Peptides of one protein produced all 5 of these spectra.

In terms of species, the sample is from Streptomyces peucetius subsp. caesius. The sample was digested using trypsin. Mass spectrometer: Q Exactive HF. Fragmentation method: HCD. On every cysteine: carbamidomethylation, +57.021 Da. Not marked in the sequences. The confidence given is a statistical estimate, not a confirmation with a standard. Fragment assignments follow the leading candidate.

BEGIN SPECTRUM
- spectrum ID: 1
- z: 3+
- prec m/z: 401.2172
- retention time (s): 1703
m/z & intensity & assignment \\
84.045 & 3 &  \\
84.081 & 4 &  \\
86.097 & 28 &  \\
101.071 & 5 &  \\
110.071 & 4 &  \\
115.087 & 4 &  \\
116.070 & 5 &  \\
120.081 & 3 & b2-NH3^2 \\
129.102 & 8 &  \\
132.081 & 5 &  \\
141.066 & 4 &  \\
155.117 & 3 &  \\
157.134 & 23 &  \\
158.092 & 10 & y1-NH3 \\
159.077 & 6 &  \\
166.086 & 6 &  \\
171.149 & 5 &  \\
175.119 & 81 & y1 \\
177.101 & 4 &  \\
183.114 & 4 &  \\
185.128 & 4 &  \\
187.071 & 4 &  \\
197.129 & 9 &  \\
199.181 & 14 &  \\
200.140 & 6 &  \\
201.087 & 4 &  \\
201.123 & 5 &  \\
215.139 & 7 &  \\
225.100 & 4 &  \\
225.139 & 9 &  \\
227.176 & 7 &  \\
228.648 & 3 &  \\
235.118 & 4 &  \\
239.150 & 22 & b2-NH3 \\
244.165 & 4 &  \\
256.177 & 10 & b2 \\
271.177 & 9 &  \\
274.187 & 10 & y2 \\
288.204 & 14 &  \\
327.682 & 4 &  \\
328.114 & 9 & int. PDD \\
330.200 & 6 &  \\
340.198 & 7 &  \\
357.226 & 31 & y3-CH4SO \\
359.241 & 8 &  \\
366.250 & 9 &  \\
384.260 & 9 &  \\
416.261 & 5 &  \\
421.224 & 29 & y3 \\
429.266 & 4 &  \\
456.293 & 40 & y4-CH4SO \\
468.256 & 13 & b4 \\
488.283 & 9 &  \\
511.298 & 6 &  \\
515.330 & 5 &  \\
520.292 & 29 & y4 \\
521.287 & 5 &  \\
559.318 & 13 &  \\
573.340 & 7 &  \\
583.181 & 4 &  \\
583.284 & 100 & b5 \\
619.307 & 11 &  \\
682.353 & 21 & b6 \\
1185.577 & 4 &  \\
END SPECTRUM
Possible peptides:
- VRPDDVVM[+15.9949]VR (prob. 0.99)

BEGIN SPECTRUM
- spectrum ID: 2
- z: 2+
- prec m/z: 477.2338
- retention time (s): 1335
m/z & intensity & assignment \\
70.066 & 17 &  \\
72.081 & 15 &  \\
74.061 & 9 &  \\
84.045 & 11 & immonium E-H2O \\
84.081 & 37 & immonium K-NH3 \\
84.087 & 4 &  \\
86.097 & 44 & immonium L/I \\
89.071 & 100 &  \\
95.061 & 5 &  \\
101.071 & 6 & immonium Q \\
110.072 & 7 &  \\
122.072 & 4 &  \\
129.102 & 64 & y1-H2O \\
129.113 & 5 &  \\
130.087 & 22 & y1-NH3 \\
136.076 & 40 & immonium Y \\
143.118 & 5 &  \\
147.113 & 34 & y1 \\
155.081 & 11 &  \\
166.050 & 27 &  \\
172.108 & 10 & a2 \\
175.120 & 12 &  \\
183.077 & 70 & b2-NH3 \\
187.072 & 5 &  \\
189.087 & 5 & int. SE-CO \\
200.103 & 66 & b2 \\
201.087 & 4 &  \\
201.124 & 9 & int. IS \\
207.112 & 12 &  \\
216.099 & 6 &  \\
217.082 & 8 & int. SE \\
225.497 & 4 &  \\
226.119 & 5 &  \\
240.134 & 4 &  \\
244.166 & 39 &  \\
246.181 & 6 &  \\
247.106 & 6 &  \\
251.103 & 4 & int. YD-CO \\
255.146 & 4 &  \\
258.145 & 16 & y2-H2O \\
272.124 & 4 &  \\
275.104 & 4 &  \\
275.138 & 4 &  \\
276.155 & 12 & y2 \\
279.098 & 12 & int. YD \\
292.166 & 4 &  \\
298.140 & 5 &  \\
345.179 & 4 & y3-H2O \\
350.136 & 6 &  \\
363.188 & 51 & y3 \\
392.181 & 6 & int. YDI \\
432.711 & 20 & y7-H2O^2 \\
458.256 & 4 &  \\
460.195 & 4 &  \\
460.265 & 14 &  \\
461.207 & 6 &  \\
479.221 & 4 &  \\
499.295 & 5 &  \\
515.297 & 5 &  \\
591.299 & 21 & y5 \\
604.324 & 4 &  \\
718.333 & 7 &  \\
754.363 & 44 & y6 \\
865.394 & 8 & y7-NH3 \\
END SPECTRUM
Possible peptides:
- AQYDISEK (prob. 0.99)

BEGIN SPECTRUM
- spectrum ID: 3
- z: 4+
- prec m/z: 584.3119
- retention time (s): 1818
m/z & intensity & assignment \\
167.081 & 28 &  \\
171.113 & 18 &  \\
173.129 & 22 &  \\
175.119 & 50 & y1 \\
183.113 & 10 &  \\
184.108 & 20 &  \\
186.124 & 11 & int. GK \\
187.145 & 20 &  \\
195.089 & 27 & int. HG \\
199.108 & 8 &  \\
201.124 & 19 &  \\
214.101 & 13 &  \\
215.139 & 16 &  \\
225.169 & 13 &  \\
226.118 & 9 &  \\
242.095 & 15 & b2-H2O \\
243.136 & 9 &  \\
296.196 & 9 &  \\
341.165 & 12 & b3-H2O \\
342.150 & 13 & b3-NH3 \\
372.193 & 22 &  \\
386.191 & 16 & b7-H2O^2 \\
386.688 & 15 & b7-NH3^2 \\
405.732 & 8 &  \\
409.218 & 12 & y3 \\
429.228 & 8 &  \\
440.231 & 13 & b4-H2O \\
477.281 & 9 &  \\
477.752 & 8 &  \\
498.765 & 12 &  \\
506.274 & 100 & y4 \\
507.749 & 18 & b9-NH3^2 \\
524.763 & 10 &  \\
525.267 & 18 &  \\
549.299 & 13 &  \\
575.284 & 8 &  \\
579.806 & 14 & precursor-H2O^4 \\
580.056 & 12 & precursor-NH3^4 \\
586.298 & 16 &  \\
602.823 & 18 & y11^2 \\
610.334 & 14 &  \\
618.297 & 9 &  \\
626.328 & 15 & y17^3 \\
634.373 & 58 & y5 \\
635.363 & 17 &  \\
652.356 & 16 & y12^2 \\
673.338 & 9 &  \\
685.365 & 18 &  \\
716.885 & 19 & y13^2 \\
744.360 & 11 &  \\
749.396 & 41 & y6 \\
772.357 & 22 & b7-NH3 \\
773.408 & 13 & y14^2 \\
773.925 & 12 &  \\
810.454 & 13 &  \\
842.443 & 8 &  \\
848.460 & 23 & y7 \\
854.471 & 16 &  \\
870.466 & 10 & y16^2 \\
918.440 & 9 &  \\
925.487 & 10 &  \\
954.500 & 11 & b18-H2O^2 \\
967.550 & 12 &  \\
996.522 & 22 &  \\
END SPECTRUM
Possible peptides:
- QMVVHGHIEVNGGKVDKPSFR (prob. 0.99)

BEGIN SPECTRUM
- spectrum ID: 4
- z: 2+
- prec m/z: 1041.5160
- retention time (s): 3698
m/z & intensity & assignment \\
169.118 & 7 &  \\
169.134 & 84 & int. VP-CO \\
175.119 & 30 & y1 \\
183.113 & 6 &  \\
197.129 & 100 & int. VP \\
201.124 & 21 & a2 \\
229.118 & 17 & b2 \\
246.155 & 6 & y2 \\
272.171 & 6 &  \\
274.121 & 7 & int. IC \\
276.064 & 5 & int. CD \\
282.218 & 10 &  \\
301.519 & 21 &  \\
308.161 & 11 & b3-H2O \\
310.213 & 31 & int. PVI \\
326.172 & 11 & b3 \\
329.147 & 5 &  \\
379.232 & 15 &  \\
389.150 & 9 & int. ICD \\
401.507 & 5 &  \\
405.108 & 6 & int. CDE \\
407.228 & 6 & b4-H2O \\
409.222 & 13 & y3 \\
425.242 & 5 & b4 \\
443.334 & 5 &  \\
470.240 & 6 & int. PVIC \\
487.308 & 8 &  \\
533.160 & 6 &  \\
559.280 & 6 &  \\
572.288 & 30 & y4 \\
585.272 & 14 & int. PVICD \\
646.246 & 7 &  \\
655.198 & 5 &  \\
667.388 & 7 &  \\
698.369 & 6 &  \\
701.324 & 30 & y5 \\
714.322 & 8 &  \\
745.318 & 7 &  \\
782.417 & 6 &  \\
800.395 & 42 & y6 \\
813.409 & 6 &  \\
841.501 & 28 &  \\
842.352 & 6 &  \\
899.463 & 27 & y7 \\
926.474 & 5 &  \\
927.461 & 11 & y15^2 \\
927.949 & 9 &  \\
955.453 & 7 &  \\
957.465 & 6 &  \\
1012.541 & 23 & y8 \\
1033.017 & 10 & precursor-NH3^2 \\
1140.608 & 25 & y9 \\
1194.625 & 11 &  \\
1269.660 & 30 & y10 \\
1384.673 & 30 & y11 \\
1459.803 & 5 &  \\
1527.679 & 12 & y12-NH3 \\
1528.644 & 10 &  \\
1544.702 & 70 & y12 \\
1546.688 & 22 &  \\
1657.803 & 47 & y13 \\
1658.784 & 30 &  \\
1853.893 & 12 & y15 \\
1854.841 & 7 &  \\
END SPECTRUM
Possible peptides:
- EVPVICDEQLVVEYYAR (prob. 0.99)

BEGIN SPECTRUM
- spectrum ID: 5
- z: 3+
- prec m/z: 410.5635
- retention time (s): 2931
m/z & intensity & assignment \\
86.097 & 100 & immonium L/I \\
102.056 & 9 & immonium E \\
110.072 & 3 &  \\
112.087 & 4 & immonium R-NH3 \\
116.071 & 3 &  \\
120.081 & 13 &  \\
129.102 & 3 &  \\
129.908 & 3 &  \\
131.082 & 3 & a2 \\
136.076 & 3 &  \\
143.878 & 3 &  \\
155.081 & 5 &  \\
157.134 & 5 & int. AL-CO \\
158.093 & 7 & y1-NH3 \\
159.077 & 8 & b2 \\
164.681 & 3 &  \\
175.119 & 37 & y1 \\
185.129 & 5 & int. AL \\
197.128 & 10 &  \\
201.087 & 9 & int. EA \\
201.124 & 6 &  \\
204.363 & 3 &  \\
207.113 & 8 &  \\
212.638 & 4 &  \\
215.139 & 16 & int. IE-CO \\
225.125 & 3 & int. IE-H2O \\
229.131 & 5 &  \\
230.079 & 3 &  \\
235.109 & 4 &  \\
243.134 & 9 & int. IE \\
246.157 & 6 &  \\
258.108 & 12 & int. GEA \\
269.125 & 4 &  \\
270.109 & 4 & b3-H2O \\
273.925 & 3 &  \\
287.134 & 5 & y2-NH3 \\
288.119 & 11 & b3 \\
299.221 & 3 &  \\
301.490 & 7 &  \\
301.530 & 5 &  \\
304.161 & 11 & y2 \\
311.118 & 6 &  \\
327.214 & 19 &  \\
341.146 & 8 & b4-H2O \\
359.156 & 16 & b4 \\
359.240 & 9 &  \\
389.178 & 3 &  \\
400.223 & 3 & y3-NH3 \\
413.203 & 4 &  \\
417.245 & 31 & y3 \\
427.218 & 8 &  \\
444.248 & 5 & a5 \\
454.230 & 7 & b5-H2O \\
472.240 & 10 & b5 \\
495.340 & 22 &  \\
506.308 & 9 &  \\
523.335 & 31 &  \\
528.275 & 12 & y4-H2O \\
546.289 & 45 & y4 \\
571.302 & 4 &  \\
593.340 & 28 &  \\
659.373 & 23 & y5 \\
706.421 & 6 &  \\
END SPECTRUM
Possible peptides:
- TGEALVIELER (prob. 0.99)

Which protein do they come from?
Small ribosomal subunit protein uS4 (rpsD, A0ABY6I291).

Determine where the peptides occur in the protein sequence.
AQYDISEK (59-66), TGEALVIELER (82-92), QMVVHGHIEVNGGKVDKPSFR (112-132), VRPDDVVMVR (133-142), EVPVICDEQLVVEYYAR (188-204).

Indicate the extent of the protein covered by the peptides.
Coverage 33% (67/204 residues).